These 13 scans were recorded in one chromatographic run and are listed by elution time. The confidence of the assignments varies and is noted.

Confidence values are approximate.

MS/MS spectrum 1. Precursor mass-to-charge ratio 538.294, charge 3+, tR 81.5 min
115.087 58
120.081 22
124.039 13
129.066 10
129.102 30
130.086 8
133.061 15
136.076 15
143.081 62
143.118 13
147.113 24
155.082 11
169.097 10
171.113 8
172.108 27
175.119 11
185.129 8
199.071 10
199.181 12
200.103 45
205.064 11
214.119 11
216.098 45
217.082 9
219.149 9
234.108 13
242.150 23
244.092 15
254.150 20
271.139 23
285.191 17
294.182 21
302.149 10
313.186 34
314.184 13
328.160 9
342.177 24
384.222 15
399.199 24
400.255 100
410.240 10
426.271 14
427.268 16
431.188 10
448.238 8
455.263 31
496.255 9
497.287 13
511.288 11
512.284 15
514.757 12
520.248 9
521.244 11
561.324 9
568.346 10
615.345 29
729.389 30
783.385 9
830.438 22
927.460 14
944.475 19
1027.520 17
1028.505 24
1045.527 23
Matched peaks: 147.113 y1, 400.255 y3, 615.345 y5, 729.389 y6, 830.438 y7, 944.475 y8, 1045.527 y9, 143.081 b2, 214.119 b3, 271.139 b4, 342.177 b5, 455.263 b6, 568.346 b7, 129.102 y1-H2O, 130.086 y1-NH3, 285.191 y2-H2O, 511.288 y4-NH3, 927.460 y8-NH3, 1027.520 y9-H2O, 1028.505 y9-NH3, 514.757 y9-NH3++, 115.087 a2, 314.184 a5, 427.268 a6, 129.066 AG internal, 185.129 AL internal, 200.103 AAG internal, 216.098 TN internal, 242.150 GAL internal, 254.150 PK(fo) internal, 313.186 AGAL internal, 431.188 TNTN internal
Top hit: AAAGALITNTNSQPK(fo)K, good, 90%
Formula: C68H117N21O24; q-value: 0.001

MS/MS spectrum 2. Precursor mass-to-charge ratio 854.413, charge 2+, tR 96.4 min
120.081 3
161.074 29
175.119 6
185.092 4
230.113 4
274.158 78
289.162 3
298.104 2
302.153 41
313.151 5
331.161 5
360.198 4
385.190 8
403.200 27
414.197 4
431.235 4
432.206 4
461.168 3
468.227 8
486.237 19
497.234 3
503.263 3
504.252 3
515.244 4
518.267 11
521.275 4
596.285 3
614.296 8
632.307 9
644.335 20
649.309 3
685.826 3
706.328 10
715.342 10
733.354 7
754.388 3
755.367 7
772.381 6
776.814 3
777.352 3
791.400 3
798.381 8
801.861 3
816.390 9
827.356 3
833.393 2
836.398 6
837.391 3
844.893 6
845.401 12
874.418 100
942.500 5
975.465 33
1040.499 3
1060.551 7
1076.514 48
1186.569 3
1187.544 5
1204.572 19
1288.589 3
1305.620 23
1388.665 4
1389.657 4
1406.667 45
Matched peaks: 175.119 y1, 289.162 y2, 360.198 y3, 431.235 y4, 518.267 y5, 649.309 y6, 706.328 y7, 874.418 y9, 975.465 y10, 1076.514 y11, 1204.572 y12, 1305.620 y13, 1406.667 y14, 302.153 b2, 403.200 b3, 504.252 b4, 632.307 b5, 733.354 b6, 1186.569 y12-H2O, 1187.544 y12-NH3, 1288.589 y13-NH3, 1388.665 y14-H2O, 385.190 b3-H2O, 486.237 b4-H2O, 614.296 b5-H2O, 715.342 b6-H2O, 816.390 b7-H2O, 161.074 a1, 274.158 a2, 845.401 p-H2O++, 230.113 TQ internal, 313.151 TTQ-H2O internal, 331.161 TTQ internal, 432.206 TTQT internal, 1389.657 y14-H2O iso1
Top hit: (cam)-MLTTQTTPAGMSAANR, tentative, 60%; else M(cam)LTTQTTPAGMSAANR, speculative, 10%; else something unlisted, speculative, 30%
Same sequence; the site is what is uncertain.

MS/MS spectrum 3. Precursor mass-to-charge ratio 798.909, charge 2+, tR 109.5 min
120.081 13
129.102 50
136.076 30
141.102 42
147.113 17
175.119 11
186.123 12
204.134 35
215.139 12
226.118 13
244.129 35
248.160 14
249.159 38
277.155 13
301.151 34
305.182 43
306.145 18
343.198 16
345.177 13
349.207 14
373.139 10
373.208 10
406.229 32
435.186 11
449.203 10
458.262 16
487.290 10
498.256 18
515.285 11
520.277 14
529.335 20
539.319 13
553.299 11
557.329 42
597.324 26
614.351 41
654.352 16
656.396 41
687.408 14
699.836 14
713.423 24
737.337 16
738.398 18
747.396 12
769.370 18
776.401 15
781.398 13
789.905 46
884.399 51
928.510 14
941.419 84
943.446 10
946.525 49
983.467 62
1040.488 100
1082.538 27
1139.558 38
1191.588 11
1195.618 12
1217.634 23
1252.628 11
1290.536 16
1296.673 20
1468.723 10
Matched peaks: no ion series assigned
Top hit: no peptide assigned

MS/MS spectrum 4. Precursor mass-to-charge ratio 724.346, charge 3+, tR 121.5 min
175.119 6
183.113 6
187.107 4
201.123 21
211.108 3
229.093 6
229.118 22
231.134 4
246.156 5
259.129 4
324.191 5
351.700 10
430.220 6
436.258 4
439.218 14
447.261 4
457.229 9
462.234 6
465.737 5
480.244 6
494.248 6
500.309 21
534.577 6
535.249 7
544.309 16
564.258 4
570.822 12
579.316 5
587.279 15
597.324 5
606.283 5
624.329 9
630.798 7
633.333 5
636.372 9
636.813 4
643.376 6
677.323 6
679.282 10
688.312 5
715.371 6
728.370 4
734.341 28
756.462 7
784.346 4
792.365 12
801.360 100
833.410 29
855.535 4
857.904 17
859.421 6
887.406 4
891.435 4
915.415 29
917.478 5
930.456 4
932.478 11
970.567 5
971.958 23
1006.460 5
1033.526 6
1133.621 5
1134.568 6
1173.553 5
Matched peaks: 175.119 y1, 246.156 y2, 462.234 y4, 630.798 y12++, 688.312 y13++, 801.360 y15++, 857.904 y16++, 915.415 y17++, 971.958 y18++, 229.118 b2, 457.229 b4, 211.108 b2-H2O, 324.191 b3-H2O, 439.218 b4-H2O, 201.123 a2
Top hit: EVIDLPQ(deam)DAANRGEAESEAR, good, 85%; else something unlisted, speculative, 15%
Formula: C88H143N27O37; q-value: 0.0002

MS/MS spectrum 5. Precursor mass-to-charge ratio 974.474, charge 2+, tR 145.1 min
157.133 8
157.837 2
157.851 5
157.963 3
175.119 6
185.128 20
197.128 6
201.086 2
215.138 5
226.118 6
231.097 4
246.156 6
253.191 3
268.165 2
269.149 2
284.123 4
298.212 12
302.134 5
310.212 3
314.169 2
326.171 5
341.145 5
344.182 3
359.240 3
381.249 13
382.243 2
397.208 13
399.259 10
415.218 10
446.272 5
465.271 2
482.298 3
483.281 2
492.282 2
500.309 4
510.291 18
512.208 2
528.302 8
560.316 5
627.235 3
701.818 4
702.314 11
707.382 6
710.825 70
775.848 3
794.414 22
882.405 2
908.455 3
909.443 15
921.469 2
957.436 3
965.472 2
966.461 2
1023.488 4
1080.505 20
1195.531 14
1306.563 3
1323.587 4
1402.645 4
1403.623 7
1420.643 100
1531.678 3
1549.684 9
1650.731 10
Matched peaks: 175.119 y1, 246.156 y2, 359.240 y3, 446.272 y4, 560.316 y5, 707.382 y6, 794.414 y7, 909.443 y8, 1023.488 y9, 1080.505 y10, 1195.531 y11, 1323.587 y12, 1420.643 y13, 710.825 y13++, 1549.684 y14, 1650.731 y15, 882.405 y16++, 185.128 b2, 298.212 b3, 399.259 b4, 528.302 b5, 1306.563 y12-NH3, 1402.645 y13-H2O, 1403.623 y13-NH3, 701.818 y13-H2O++, 702.314 y13-NH3++, 1531.678 y14-H2O, 381.249 b4-H2O, 510.291 b5-H2O, 157.133 a2, 500.309 a5, 965.472 p-H2O++, 197.128 LT-H2O internal, 215.138 LT internal, 226.118 PQ internal, 231.097 TE internal, 326.171 LTE-H2O internal, 341.145 PQD internal, 344.182 LTE internal, 512.208 PQDGN internal, 627.235 PQDGNN(deam) internal
Top hit: ALLTEPQDGNN(deam)SFNSLAR, good, 85%; else ALLTEPQDGN(deam)NSFNSLAR, speculative, 15%
Same sequence; the site is what is uncertain.
Formula: C82H130N24O31; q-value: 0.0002

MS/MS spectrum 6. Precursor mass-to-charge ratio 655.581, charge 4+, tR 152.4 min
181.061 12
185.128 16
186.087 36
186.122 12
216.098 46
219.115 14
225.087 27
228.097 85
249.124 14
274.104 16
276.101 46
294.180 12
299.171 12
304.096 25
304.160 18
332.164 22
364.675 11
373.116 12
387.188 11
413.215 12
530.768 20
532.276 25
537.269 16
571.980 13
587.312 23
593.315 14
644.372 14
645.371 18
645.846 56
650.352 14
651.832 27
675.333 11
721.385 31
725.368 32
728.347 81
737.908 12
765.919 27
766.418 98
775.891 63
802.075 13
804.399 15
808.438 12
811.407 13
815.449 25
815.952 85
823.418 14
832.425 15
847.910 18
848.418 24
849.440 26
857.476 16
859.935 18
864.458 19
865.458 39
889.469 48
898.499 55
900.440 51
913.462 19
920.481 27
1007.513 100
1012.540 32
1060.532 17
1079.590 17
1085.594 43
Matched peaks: 728.347 y6, 364.675 y6++, 913.462 y8, 1060.532 y9, 530.768 y9++, 587.312 y10++, 651.832 y11++, 725.368 y12++, 775.891 y13++, 811.407 y14++, 859.935 y15++, 216.098 b2, 900.440 b8, 537.269 FELF internal
Top hit: SQVEKVDNPATFELFGKPGHFDR selected as M+1, good, 90%
Formula: C118H176N32O36; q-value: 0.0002

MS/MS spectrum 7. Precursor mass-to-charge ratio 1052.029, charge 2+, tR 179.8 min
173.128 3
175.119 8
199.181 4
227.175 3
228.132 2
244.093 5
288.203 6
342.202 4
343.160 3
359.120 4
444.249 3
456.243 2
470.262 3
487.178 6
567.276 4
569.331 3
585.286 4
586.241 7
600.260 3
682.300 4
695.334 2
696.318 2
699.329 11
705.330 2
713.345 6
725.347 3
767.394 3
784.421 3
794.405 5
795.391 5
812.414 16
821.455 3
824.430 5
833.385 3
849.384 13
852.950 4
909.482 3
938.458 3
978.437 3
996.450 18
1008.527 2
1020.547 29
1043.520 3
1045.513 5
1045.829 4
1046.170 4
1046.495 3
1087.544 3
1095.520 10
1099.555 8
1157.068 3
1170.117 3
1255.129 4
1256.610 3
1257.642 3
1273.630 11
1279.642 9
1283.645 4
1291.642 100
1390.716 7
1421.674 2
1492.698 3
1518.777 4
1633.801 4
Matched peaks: 175.119 y1, 849.384 y8, 996.450 y9, 1095.520 y10, 1291.642 y12, 1390.716 y13, 1518.777 y14, 1633.801 y15, 227.175 b2, 342.202 b3, 470.262 b4, 585.286 b5, 713.345 b6, 812.414 b7, 1008.527 b9, 978.437 y9-H2O, 1273.630 y12-H2O, 567.276 b5-H2O, 695.334 b6-H2O, 696.318 b6-NH3, 794.405 b7-H2O, 795.391 b7-NH3, 199.181 a2, 784.421 a7, 1043.520 p-NH3++, 228.132 QV internal, 244.093 DQ internal, 343.160 DQV internal, 359.120 DQD internal, 487.178 DQDQ internal
Top hit: LIDQDQVPVVFGGWTSAS(fo)R, speculative, 30%; else LIDQDQVPVVFGGWTS(fo)ASR, speculative, 30%; else LIDQDQVPVVFGGWT(fo)SASR, speculative, 20%
Same sequence; the site is what is uncertain.

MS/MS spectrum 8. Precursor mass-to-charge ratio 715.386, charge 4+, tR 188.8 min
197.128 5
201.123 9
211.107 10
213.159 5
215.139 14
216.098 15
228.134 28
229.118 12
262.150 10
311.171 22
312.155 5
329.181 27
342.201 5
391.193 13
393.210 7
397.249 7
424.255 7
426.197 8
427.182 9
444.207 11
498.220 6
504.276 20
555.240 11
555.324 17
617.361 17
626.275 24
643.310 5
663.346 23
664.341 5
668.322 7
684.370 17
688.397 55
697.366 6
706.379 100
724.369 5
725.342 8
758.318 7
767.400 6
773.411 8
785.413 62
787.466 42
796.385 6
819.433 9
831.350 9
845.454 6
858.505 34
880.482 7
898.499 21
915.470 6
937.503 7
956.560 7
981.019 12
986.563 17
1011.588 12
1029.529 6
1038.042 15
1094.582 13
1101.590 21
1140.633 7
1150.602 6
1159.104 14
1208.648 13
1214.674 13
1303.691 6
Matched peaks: 555.324 y5, 684.370 y6, 785.413 y7, 393.210 y7++, 898.499 y8, 1011.588 y9, 1140.633 y10, 1303.691 y11, 773.411 y13++, 880.482 y15++, 937.503 y16++, 981.019 y17++, 1038.042 y18++, 1094.582 y19++, 1159.104 y20++, 1208.648 y21++, 228.134 b2, 329.181 b3, 767.400 y7-H2O, 1029.529 y18-NH3++, 1150.602 y20-NH3++, 211.107 b2-NH3, 311.171 b3-H2O, 312.155 b3-NH3, 424.255 b4-H2O, 342.201 IVE internal, 444.207 ELNS internal
Top hit: LNTIVELNSNTINKYELITETGHLK selected as M+1, good, 90%
Formula: C126H209N33O42

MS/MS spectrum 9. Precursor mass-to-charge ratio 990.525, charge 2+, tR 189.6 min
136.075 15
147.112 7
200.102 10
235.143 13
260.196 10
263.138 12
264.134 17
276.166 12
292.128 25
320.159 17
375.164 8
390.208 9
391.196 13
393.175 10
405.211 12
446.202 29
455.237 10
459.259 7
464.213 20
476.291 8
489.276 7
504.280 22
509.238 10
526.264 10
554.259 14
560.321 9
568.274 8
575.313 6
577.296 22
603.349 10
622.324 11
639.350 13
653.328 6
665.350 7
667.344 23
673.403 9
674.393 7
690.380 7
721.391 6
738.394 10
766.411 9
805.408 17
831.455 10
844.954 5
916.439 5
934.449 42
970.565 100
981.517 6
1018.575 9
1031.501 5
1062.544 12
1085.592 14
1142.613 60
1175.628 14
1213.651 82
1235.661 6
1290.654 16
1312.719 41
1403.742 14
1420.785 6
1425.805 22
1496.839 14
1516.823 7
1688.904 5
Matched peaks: 147.112 y1, 260.196 y2, 665.350 y5, 934.449 y8, 1062.544 y9, 1175.628 y10, 1290.654 y11, 1403.742 y12, 1516.823 y13, 1688.904 y15, 844.954 y15++, 292.128 b2, 393.175 b3, 464.213 b4, 577.296 b5, 690.380 b6, 805.408 b7, 916.439 y8-H2O, 375.164 b3-H2O, 446.202 b4-H2O, 264.134 a2, 981.517 p-H2O++, 136.075 imm Y
Top hit: (cam)-AYTALLDLKPGDEFEIK, speculative, 35%; else something unlisted, fair, 65%

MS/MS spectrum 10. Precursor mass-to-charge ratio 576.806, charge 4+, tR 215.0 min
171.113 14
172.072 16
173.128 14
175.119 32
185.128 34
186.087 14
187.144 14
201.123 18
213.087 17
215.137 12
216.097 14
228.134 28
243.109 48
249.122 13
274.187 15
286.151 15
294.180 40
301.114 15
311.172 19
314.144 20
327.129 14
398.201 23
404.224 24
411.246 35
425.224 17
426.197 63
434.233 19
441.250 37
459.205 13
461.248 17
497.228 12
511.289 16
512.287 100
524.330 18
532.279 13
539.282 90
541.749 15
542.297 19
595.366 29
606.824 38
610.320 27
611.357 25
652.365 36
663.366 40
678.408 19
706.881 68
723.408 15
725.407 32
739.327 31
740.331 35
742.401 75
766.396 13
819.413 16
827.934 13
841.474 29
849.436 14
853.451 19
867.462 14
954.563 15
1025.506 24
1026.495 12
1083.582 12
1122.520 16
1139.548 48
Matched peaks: 294.180 y2, 441.250 y3, 512.287 y4, 611.357 y5, 725.407 y6, 853.451 y7, 1025.506 y9, 1139.548 y10, 185.128 b2, 610.320 b7, 723.408 b8, 1122.520 y10-NH3, 301.114 GDQ internal, 327.129 PDGG internal, 426.197 PDGGV internal, 539.282 PDGGVI internal
Top hit: ALPDGGVIINTLNGDQNVAFFK selected as M+1, firm, 98%
Formula: C104H163N27O32; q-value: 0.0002

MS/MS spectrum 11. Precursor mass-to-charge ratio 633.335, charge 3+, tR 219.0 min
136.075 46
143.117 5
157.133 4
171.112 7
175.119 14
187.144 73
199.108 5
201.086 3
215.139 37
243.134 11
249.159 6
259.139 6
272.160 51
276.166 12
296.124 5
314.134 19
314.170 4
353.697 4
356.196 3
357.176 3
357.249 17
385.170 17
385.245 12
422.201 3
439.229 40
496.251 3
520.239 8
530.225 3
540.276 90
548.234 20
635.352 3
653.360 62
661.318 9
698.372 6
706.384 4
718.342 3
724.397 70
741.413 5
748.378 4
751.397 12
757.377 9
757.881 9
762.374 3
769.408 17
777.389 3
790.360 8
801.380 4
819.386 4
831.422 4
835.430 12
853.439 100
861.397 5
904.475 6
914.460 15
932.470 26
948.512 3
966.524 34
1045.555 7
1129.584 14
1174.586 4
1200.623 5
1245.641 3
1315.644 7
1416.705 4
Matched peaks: 175.119 y1, 276.166 y2, 439.229 y3, 540.276 y4, 653.360 y5, 724.397 y6, 853.439 y7, 966.524 y8, 1129.584 y9, 1200.623 y10, 1315.644 y11, 1416.705 y12, 757.377 y13++, 215.139 b2, 272.160 b3, 385.245 b4, 698.372 b7, 769.408 b8, 932.470 b9, 1045.555 b10, 1174.586 b11, 1245.641 b12, 259.139 y2-NH3, 422.201 y3-NH3, 635.352 y5-H2O, 706.384 y6-H2O, 353.697 y6-H2O++, 835.430 y7-H2O, 948.512 y8-H2O, 748.378 y13-H2O++, 751.397 b8-H2O, 914.460 b9-H2O, 187.144 a2, 357.249 a4, 741.413 a8, 904.475 a9, 143.117 LG-CO internal, 171.112 LG internal, 199.108 PT internal, 201.086 EA internal, 243.134 IE internal, 296.124 PTN(deam)-H2O internal, 314.134 PTN(deam) internal, 314.170 IEA internal, 385.170 PTN(deam)A internal, 548.234 PTN(deam)AY internal, 661.318 PTN(deam)AYI internal, 136.075 imm Y, 757.881 y13++ iso1
Top hit: TLGLPTN(deam)AYIEALTYTR, firm, 99%
Formula: C86H136N20O28; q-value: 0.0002

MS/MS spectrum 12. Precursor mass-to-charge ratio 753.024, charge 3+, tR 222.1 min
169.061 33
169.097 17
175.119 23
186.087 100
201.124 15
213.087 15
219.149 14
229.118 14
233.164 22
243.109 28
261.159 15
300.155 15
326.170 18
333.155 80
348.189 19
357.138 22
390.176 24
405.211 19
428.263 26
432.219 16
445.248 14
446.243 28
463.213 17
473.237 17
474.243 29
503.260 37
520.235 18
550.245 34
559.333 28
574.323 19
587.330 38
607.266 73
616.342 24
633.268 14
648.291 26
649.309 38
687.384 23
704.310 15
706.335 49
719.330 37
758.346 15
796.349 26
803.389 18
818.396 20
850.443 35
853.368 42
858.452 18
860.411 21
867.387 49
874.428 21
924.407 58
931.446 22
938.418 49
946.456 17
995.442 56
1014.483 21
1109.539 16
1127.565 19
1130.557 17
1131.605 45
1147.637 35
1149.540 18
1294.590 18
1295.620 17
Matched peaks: 261.159 y2, 348.189 y3, 520.235 y4, 607.266 y5, 706.335 y6, 853.368 y7, 924.407 y8, 995.442 y9, 1294.590 y12, 186.087 b2, 333.155 b3, 446.243 b4, 1149.540 b11, 860.411 y8-CH4SO, 931.446 y9-CH4SO, 169.061 b2-NH3, 946.456 b9-NH3, 300.155 IDA internal
Top hit: GQFISTSEIDALAAM(ox)VSD(cam)SNK, fair, 65%; else GQFISTSEIDALAAM(ox)VSDSNK(cam), speculative, 5%; else something unlisted, speculative, 30%
Same sequence; the site is what is uncertain.

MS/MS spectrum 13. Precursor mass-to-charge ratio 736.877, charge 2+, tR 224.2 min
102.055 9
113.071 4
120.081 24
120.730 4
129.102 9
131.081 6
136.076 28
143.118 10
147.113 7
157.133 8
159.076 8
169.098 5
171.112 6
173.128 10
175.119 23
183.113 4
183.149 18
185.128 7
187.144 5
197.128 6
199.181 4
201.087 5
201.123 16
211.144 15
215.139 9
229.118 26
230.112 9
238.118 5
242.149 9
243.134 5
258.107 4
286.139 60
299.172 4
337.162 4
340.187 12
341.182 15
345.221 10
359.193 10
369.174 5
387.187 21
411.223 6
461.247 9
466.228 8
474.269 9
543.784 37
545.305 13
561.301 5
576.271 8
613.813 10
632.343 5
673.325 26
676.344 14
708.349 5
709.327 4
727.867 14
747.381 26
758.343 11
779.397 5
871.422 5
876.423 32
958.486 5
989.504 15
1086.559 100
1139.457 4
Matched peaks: 175.119 y1, 345.221 y3, 474.269 y4, 545.305 y5, 676.344 y6, 747.381 y7, 876.423 y8, 989.504 y9, 1086.559 y10, 543.784 y10++, 229.118 b2, 286.139 b3, 387.187 b4, 613.813 y12-H2O++, 369.174 b4-H2O, 466.228 b5-H2O, 708.349 b7-H2O, 779.397 b8-H2O, 201.123 a2, 359.193 a4, 727.867 p-H2O++, 131.081 GT-CO internal, 143.118 LG-CO internal, 159.076 GT internal, 171.112 LG internal, 183.149 PL-CO internal, 201.087 EA internal, 211.144 PL internal, 215.139 LE-CO internal, 243.134 LE internal, 340.187 PLE internal, 411.223 PLEA internal, 102.055 imm E
Top hit: S(fo)LGTPLEAMAEAVR, tentative, 60%; else (fo)-SLGTPLEAMAEAVR, speculative, 20%; else SLGT(fo)PLEAMAEAVR, speculative, 5%
Same sequence; the site is what is uncertain.

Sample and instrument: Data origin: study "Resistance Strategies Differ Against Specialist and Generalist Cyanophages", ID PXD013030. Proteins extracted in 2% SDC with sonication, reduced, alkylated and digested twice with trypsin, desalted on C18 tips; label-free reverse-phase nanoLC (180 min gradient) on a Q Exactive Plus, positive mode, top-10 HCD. Recorded for this sample: organism: Synechococcus; treatment: uninfected. Proteins were digested with trypsin. The fragments were produced by HCD.